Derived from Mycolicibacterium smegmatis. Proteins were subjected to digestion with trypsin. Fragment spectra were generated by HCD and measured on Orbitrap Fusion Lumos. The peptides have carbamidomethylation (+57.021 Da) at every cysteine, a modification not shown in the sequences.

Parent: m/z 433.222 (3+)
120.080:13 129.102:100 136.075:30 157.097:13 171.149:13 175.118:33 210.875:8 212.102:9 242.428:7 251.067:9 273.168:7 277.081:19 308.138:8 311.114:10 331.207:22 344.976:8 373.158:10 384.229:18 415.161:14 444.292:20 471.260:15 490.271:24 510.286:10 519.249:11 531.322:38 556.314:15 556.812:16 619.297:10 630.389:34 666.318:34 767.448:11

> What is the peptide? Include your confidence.
DGEQTHVSLGVR [99%]

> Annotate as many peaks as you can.
- y1, 175.118
- y3, 331.207
- y7^2+, 384.229
- y4, 444.292
- y9-NH3^2+, 490.271
- y5, 531.322
- y6, 630.389
- y7, 767.448

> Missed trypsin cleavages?
The peptide contains none.

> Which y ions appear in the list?
y1, y3, y4, y5, y6 and y7.

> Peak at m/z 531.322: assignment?
It is y5 at m/z 531.322: the last 5 residues (SLGVR), charge 1+.